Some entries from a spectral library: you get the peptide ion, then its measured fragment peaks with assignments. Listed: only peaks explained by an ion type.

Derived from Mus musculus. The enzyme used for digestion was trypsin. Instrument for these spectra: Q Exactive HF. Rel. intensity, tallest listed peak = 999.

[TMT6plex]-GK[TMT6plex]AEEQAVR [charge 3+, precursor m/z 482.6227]
101.0716;111 imm(Q)
102.0556;85 imm(E)
112.0874;118 imm(R-17)
158.0926;261 y1-17
175.1191;999 y1
230.1704;506 whole tag
257.1612;101 y2-17
345.2254;79 y3
358.2469;118 b3^2
422.7686;402 b4^2
473.2880;455 y4
487.2906;639 b5^2
551.3199;750 b6^2
586.8376;239 b7^2
602.3274;213 y5
731.3683;79 y6
802.4050;120 y7
Estimated probability: 0.99

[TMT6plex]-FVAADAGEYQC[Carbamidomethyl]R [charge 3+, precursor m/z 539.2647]
101.0715;116 imm(Q)
102.0556;205 imm(E)
120.0811;109 imm(F)
136.0759;849 imm(Y)
143.0817;88 AA internal
158.0926;202 y1-17
159.0767;205 AD-28 internal
175.1191;346 y1
187.0715;265 AD internal
230.1704;741 whole tag
258.1088;70 AAD internal
292.1295;123 YQ internal
318.1232;206 y2-17
335.1497;247 y2
349.2438;228 a1
377.2389;725 b1
446.1814;190 y3-17
448.3123;195 a2
463.2090;330 y3
476.3074;806 b2
519.3499;76 a3
547.3450;943 b3
609.2444;70 y4-17
618.3821;332 b4
626.2725;553 y4
733.4093;999 b5
755.3167;104 y5
804.4467;75 b6
812.3371;306 y6
861.4691;80 b7
Estimated probability: 0.99

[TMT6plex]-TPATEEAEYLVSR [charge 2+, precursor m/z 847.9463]
102.0556;54 imm(E)
136.0760;161 imm(Y)
158.0928;56 y1-17
169.0974;51 PA internal
175.1192;213 y1
230.1705;999 whole tag
245.1246;50 y2-17
262.1517;47 y2
303.2233;280 a1
331.2182;385 b1
600.3553;46 b4
637.3683;135 y5
837.4483;101 y7
858.4416;64 b6
929.4786;55 b7
966.4919;71 y8
1058.5242;144 b8
1196.5808;50 y10
1364.6725;262 y12
Estimated probability: 0.99